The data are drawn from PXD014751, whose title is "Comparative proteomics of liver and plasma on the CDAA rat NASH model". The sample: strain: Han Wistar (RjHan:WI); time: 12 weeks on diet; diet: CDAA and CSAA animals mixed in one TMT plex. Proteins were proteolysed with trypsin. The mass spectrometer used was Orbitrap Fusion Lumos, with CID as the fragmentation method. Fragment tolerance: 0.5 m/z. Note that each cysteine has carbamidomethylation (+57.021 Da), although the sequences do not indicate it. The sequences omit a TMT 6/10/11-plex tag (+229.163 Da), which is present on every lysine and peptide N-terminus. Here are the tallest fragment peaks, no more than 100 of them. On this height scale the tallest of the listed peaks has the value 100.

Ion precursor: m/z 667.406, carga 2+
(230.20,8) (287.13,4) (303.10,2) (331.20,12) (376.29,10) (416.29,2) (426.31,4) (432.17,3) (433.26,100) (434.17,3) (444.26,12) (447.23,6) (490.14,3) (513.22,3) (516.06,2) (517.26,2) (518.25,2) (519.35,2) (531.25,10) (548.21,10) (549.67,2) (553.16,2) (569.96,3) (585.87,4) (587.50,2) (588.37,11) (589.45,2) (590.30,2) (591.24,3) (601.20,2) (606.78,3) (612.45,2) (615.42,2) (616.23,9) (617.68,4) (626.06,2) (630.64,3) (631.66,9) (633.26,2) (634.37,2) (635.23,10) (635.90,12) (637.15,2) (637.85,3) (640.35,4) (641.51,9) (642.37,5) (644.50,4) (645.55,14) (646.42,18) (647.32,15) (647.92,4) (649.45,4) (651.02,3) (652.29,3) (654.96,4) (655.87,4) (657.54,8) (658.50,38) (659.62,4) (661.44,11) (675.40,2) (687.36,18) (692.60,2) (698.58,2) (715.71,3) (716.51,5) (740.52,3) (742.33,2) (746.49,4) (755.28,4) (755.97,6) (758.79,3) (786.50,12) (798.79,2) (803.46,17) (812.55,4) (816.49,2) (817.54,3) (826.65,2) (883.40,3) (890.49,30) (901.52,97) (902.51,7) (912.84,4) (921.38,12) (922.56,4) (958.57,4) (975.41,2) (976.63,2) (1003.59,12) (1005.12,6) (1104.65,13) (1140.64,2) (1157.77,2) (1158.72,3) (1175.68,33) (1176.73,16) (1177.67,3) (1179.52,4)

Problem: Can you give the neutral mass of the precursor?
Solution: 1332.797 Da, where the mass equals 2 times (m/z − 1.00728).

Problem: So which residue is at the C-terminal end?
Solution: Lysine [K].

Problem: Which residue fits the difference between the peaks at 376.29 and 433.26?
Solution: Subtraction gives 56.97, which matches the residue mass of glycine (G) (57.02).

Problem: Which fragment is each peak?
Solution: {"y1": 376.29, "y2": 433.26, "y3": 548.21, "y5": 746.49, "y6": 803.46, "y7": 890.49, "y8": 1003.59, "b1": 331.20, "b2": 444.26, "b4": 588.37, "b5": 687.36, "b6": 786.50, "b7": 901.52, "b8": 958.57, "b2-H2O": 426.31, "b3-H2O": 513.22, "b7-H2O": 883.40, "a1": 303.10, "b3 or y3-NH3": 531.25, "p-H2O^2+": 658.50, "y2 M+1": 434.17, "b4 M+1": 589.45, "b7 M+1": 902.51}

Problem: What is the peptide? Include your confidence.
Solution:
* TISGVVDGK	99%

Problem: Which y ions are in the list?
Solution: y1, y2, y3, y5, y6, y7 and y8.

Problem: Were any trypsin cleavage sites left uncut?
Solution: None were missed.

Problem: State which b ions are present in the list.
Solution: b1, b2, b4, b5, b6, b7 and b8.